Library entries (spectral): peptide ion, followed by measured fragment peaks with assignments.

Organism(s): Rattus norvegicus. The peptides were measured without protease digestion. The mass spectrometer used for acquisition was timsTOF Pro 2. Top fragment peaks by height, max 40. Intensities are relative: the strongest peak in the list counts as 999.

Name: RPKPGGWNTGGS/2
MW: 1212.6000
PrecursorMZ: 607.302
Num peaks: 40
494.269 23
499.733 19
503.741 21
536.321 19 b5
550.231 31
560.272 26
589.794 24
636.419 21
693.326 20
714.302 29
735.360 21
740.372 30
751.426 22 a7
761.412 22 b7-18
768.066 20
779.427 33 b7
793.394 19
797.386 20
808.446 22
832.344 29 y9
848.442 28
865.466 31 a8
875.440 24 b8-18
893.463 117 b8
950.472 25
960.447 40 y10
970.478 18
977.485 40 b9-17
994.533 19 b9
1015.535 39
1034.499 30 b10-17
1080.530 31
1090.546 30 b11-18
1108.548 44 b11
1154.552 38
1183.590 34
1185.630 35
1195.573 191
1213.593 999 precursor
1394.688 22
Match probability: 99%